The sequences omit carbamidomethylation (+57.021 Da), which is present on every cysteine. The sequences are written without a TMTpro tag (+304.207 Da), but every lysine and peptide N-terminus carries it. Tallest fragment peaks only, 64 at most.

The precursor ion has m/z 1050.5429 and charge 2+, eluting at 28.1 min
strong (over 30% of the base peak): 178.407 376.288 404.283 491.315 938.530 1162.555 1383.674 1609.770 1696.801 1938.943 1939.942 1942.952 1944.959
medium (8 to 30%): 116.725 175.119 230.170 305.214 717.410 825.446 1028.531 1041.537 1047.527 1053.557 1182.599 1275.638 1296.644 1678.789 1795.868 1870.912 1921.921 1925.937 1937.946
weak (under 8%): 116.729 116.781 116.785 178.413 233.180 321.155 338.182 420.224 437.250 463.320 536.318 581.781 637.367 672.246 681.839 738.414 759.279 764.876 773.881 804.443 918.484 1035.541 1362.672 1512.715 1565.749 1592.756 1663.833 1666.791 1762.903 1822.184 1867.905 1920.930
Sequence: VSPESNEDISTTVVYR
Probability correct: 0.99
Formula: C84[13C]7H147N21[15N]2O33; Theoretical neutral mass: 2099.0707 Da; Protein's organism: Homo sapiens; Neutral mass: 2099.071 Da; Stretches of unproven order: none
Assignments: 175.119 = y_1 | 305.214 = whole tag | 321.155 = y_2-NH3 | 338.182 = y_2 | 376.288 = a_1 | 404.283 = b_1 | 420.224 = y_3-NH3 | 437.250 = y_3 | 463.320 = a_2 | 491.315 = b_2 | 536.318 = y_4 | 637.367 = y_5 | 672.246 = PESNED internal | 717.410 = b_4 | 738.414 = y_6 | 804.443 = b_5 | 825.446 = y_7 | 918.484 = b_6 | 938.530 = y_8 | 1035.541 = y_9-H2O | 1041.537 = parent-H2O++ | 1047.527 = b_7 | 1053.557 = y_9 | 1162.555 = b_8 | 1182.599 = y_10 | 1275.638 = b_9 | 1296.644 = y_11 | 1362.672 = b_10 | 1383.674 = y_12 | 1512.715 = y_13 | 1592.756 = y_14-NH3 | 1609.770 = y_14 | 1663.833 = b_13 | 1678.789 = y_15-H2O | 1696.801 = y_15 | 1762.903 = b_14

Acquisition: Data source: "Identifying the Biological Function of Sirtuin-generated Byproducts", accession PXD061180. The analysed material came from Homo sapiens. Recorded for this sample: strain: HCT116; material: cell lysate; extract: soluble fraction after 48-58 °C heat gradient; multiplexed treatments: water control, O-acetyl-ADP-ribose, ADP-ribose, nicotinamide, NAD, AMP (1 mM each). Protease for the digest: trypsin. Instrument: Orbitrap Fusion Lumos (fragmentation by HCD).